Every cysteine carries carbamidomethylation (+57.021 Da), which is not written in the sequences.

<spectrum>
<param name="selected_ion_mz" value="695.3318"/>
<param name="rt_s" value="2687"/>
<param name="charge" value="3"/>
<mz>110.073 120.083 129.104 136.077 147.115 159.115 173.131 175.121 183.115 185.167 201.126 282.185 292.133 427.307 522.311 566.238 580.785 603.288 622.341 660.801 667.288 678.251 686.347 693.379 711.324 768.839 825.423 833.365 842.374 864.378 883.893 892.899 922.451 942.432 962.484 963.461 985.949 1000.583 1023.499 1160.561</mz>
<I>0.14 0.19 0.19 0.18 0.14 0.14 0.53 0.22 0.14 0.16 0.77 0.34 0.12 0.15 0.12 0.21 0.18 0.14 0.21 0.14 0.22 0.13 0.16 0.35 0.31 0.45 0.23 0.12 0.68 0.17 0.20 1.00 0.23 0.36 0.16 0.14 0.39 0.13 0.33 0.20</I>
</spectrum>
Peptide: LSVTFDTCHTNDAGYNIR [confident]
Modified residues: only the fixed ones | Explained intensity: 75% | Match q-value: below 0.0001 | From protein: Probable endonuclease 4 (nfo, A0A2R8A0M5) | Protein positions: 174-191 | Species: Carnobacterium divergens | Measured neutral mass: 2082.974 Da
Fragment matches:
- 110.073: imm(H)
- 120.083: imm(F)
- 136.077: imm(Y)
- 173.131: a2
- 175.121: y1
- 183.115: b2-H2O
- 201.126: b2
- 282.185: b3-H2O
- 292.133: int(AGY)
- 580.785: y10 2+
- 622.341: y5
- 660.801: y11 2+
- 693.379: y6
- 711.324: y12 2+
- 768.839: y13 2+
- 833.365: y14-H2O 2+
- 842.374: y14 2+
- 883.893: y15-H2O 2+
- 892.899: y15 2+
- 922.451: y8
- 942.432: y16 2+
- 985.949: y17 2+
- 1023.499: y9
- 1160.561: y10

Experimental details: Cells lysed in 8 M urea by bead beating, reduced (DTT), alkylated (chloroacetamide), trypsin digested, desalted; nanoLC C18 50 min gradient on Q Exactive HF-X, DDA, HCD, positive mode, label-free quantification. Recorded for this sample: material: bacterial cells; medium: meat simulation medium; time: exponential growth phase. Proteolytic enzyme: trypsin. Acquisition details: instrument Q Exactive HF-X, fragmentation HCD.